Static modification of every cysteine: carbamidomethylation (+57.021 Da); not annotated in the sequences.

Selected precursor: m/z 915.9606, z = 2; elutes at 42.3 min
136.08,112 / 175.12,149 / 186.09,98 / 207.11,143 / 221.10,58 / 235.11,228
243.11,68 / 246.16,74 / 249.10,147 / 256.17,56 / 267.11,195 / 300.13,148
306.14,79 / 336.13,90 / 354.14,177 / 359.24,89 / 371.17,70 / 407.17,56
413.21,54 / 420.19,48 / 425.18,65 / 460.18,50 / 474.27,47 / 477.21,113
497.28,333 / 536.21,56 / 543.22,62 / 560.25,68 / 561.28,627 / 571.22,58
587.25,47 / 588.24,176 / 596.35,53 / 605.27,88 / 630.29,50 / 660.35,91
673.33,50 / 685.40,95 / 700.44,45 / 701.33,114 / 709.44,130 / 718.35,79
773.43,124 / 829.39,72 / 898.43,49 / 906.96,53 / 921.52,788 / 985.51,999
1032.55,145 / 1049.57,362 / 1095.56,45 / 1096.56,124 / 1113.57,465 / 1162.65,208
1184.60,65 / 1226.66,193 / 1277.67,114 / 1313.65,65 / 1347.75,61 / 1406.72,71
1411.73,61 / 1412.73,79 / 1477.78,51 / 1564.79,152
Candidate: AYANGQIQPDLVPM(ox)AAR
ID confidence: 99%
Mods: oxidation on M14
Chemical formula: C79H127N23O25S
Calculated monoisotopic mass: 1829.9094 Da
Share of listed intensity explained: 76%
Bond coverage: 12 of 16
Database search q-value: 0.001
Protein's organism: Frankia alni
Observed mass: 1829.907 Da
Order not fixed by the main ion series: A1-Y2, P9-D10, P13-A15
Fragment matches: 136.08 (Y immonium), 175.12 (y1), 186.09 (internal AN), 207.11 (a2), 235.11 (b2), 243.11 (internal ANG), 246.16 (y2), 300.13 (internal NGQ), 306.14 (b3), 371.17 (internal ANGQ), 413.21 (internal NGQI), 420.19 (b4), 460.18 (b5-NH3), 477.21 (b5), 497.28 (y5-CH4SO), 561.28 (y5), 587.25 (b6-H2O), 588.24 (b6-NH3), 596.35 (y6-CH4SO), 605.27 (b6), 660.35 (y6), 701.33 (b7-NH3), 709.44 (y7-CH4SO), 718.35 (b7), 773.43 (y7), 829.39 (b8-NH3), 906.96 (parent-H2O 2+), 921.52 (y9-CH4SO), 985.51 (y9), 1049.57 (y10-CH4SO), 1095.56 (y10-H2O), 1096.56 (y10-NH3), 1113.57 (y10), 1162.65 (y11-CH4SO), 1226.66 (y11), 1347.75 (y13-CH4SO), 1411.73 (y13), 1412.73 (y13 iso1)

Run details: The specimen is from Frankia alni ACN14a. Protein digestion was performed with trypsin. Spectra from Q Exactive.